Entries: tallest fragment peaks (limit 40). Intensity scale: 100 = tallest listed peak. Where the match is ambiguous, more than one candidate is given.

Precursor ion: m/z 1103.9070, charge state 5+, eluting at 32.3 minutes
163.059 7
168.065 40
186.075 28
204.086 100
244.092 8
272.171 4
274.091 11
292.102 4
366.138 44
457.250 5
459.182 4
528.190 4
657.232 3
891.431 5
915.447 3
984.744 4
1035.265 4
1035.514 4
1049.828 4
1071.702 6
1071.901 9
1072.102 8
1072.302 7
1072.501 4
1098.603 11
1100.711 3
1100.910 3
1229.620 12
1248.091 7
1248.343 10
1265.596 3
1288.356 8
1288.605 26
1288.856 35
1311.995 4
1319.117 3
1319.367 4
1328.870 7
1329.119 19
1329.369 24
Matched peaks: -
Best candidate: none found
Precursor neutral mass: 5514.499 Da

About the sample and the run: Digestion of the proteins employed trypsin. Fragmented using HCD.